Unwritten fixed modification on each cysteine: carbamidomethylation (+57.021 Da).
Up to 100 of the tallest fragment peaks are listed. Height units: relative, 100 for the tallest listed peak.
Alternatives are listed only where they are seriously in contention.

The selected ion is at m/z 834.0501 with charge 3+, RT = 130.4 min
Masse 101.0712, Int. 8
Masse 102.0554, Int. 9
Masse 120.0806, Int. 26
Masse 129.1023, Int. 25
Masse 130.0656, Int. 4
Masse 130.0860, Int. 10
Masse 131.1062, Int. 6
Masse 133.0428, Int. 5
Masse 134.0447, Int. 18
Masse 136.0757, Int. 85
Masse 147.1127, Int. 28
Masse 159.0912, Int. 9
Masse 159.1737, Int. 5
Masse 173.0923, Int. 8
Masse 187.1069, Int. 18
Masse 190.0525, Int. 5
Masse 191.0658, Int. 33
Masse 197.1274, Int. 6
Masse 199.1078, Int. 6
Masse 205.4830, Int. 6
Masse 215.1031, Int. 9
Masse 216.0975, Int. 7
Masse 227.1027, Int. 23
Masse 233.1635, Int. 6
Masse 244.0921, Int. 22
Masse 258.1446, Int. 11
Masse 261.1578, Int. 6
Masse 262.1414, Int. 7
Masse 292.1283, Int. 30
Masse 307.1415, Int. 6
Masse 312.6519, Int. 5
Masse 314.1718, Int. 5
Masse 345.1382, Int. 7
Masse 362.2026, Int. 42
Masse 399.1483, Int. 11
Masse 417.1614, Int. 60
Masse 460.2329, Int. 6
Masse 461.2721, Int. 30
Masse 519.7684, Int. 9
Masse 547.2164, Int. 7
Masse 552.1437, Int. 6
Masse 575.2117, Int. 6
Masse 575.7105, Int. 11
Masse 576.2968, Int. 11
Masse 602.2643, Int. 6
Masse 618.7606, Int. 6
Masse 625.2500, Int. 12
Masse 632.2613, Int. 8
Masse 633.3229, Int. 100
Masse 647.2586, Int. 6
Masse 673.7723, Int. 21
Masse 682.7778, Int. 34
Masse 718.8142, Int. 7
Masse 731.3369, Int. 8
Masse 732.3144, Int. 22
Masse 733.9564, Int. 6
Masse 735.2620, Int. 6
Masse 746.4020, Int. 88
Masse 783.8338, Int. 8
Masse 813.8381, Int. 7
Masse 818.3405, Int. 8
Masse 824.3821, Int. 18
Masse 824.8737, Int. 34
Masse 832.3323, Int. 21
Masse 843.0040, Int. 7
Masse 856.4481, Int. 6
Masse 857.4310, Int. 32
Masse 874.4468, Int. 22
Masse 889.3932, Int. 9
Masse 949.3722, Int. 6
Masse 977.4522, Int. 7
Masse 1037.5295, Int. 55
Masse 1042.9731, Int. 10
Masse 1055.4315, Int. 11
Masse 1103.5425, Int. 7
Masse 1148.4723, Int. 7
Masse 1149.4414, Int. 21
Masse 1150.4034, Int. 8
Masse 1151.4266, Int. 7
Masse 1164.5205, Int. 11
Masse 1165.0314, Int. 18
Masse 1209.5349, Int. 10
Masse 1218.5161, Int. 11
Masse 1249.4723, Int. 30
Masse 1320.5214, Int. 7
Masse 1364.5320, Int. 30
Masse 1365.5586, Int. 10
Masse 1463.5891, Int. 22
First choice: ATNEMWRSGDSEVYQLGDVSQK
How sure: 99%
Chemical formula: C105H162N30O39S
Explained intensity: 60%
Cleavages seen: 14 of 21
Source protein: Single-stranded DNA-binding protein, mitochondrial (SSBP1, Q04837)
Annotated peaks: {"Q immonium": 101.0712, "E immonium": 102.0554, "y1-H2O": 129.1023, "y1-NH3": 130.0860, "Y immonium": 136.0757, "y1": 147.1127, "W immonium": 159.0912, "b2": 173.0923, "internal VS": 187.1069, "internal DV": 215.1031, "internal TN": 216.0975, "internal NE": 244.0921, "y2-NH3": 258.1446, "internal YQ": 292.1283, "internal TNE": 345.1382, "y3": 362.2026, "b4-NH3": 399.1483, "y4": 461.2721, "b5": 547.2164, "y5": 576.2968, "y6": 633.3229, "b12-H2O++": 673.7723, "b12++": 682.7778, "b13++": 732.3144, "y7": 746.4020, "b14++": 813.8381, "y8-H2O": 856.4481, "y8-NH3": 857.4310, "y8": 874.4468, "b7": 889.3932, "y17++": 977.4522, "y9": 1037.5295, "y18++": 1042.9731, "b10": 1148.4723, "y20++": 1164.5205, "y20++ iso1": 1165.0314, "b12": 1364.5320}

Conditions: Organism(s): Homo sapiens. Recorded for this sample: material: colorectal tissue, microdissected cells (FFPE); clinical group: cancer. Acquired with HCD fragmentation.